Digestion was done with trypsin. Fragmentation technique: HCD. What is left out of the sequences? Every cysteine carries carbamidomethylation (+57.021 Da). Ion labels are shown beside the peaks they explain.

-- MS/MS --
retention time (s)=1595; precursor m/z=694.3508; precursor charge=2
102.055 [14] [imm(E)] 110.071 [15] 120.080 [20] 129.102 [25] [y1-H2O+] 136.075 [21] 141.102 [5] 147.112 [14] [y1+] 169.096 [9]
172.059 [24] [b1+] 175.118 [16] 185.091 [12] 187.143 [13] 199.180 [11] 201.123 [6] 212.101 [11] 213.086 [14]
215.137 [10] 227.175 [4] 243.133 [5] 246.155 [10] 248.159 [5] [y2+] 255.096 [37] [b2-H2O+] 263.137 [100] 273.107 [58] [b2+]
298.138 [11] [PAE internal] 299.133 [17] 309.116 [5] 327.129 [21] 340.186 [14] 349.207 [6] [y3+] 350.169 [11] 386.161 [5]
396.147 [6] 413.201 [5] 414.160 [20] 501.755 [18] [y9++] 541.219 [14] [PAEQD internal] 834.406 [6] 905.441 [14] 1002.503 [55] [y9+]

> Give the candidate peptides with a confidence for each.
[Acetyl]-ETLPAEQDLTTK (confidence 99%)

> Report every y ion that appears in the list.
y1, y2, y3 and y9.

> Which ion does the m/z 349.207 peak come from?
At m/z 349.207 the ion is y3+, which denotes the last 3 residues (TTK), charge 1+.

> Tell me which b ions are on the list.
b1 and b2.